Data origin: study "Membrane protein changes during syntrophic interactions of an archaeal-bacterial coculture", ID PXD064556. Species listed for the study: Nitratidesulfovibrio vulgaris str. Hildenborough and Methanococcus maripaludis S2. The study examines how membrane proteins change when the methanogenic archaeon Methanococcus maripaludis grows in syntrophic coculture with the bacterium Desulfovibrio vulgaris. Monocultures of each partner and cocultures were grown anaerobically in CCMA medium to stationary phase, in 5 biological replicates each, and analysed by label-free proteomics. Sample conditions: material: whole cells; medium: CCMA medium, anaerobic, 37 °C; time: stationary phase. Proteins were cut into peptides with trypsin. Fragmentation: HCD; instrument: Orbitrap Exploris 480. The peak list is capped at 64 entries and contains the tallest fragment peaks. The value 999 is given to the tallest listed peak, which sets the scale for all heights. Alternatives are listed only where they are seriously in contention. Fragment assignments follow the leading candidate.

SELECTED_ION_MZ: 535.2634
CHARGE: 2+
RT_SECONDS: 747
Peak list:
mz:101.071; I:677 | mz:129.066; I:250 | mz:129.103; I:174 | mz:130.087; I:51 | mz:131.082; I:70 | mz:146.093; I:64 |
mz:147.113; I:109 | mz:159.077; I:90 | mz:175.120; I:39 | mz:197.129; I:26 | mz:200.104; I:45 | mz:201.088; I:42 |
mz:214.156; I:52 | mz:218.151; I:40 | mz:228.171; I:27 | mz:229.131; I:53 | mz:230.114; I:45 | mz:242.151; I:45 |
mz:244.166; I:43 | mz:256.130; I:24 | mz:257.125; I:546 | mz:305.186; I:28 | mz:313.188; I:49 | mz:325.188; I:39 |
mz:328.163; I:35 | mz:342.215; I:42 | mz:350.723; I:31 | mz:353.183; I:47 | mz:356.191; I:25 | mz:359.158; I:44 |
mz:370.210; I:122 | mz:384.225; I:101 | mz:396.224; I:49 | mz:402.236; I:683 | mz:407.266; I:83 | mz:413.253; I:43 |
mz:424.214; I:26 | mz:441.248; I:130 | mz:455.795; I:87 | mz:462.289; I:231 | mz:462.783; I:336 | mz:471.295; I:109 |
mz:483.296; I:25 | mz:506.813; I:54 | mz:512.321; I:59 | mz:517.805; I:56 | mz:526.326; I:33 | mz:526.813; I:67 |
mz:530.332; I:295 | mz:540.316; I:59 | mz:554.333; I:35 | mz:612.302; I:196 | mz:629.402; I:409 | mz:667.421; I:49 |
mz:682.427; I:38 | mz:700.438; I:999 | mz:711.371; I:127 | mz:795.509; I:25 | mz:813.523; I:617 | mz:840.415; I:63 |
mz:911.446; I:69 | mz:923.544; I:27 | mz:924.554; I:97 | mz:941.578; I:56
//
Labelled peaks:
m/z 175.12: y1
m/z 612.30: y5
m/z 711.37: y6
m/z 356.19: y6++
m/z 840.42: y7
m/z 911.45: y8
m/z 159.08: b2
m/z 230.11: b3
m/z 359.16: b4
m/z 131.08: a2
Peptide matches: {"SAAEVGGWHR": 0.90}
Calculated mass: 1068.5101 Da; Precursor mass error: +2.0 ppm; Explained intensity: 9%; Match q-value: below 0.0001; Protein match: ATP-dependent RNA helicase, DEAD/DEAH box family (DVU_0256, Q72FF8); Residues whose order the peaks leave open: S1-A2, G6-H9